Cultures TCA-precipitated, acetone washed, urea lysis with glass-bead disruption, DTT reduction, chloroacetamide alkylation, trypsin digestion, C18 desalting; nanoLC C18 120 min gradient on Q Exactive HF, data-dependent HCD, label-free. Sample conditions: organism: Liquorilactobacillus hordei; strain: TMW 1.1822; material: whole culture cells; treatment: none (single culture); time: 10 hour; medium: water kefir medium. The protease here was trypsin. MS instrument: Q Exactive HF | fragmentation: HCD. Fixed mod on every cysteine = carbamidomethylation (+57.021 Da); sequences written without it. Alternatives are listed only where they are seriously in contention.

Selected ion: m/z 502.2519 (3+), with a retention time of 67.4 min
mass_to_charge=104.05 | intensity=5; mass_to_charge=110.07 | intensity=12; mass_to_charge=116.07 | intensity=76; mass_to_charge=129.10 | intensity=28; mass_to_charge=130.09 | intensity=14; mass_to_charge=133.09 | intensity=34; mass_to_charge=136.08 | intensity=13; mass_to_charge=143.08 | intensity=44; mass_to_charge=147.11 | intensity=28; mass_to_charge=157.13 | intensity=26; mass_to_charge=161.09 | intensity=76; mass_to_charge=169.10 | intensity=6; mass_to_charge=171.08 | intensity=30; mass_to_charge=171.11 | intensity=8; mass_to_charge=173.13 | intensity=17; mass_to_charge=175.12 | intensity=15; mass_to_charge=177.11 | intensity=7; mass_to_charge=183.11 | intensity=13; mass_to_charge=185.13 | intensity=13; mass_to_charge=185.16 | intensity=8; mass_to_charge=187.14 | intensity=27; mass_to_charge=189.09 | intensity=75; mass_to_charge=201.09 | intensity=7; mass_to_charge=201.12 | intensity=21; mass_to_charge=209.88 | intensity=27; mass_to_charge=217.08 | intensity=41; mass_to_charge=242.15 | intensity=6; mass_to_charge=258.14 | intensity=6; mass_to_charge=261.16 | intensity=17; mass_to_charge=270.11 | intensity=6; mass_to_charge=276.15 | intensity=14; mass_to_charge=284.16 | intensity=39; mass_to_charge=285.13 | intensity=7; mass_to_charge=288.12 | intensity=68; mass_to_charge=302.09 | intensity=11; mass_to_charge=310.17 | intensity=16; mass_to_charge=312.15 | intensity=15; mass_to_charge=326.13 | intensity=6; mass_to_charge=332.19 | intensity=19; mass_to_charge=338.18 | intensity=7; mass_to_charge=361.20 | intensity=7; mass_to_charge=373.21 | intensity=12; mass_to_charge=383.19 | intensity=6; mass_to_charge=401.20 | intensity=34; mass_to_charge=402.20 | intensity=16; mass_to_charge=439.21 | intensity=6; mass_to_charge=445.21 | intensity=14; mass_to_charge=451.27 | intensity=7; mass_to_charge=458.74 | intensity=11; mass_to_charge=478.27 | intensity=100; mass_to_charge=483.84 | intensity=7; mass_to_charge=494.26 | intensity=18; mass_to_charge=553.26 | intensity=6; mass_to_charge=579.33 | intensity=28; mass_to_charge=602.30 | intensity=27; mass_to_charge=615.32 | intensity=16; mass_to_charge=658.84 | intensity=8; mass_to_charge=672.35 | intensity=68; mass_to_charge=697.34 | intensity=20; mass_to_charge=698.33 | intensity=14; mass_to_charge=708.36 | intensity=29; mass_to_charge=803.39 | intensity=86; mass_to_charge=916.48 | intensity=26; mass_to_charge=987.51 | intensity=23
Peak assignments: 147.11 y1+ | 310.17 y2+ | 478.27 y4+ | 615.32 y5+ | 672.35 y6+ | 803.39 y7+ | 402.20 y7++ | 916.48 y8+ | 458.74 y8++ | 987.51 y9+ | 494.26 y9++ | 602.30 y11++ | 658.84 y12++ | 189.09 b2+ | 129.10 y1-H2O+ | 130.09 y1-NH3+ | 171.08 b2-H2O+ | 284.16 b3-H2O+ | 161.09 a2+ | 157.13 internal AI-CO | 169.10 internal PA | 173.13 internal LS-CO | 183.11 internal LS-H2O | 185.13 internal AI | 201.09 internal EA | 201.12 internal LS | 217.08 internal SE | 270.11 internal SEA-H2O | 288.12 internal SEA | 326.13 internal MGH | 401.20 internal LSEA | 439.21 internal IMGH | 445.21 internal EAIM | 104.05 immonium M | 110.07 immonium H | 136.08 immonium Y
Interpretation: STLSEAIMGHPAYK
Estimated probability: 0.99
Alternative assignments: -
Modified residues: none
Formula: C66H105N17O21S
Theoretical neutral mass: 1503.7392 Da
Share of listed intensity explained: 68%
Bond coverage: 10 of 13
Organism: Liquorilactobacillus hordei
Observed mass: 1503.734 Da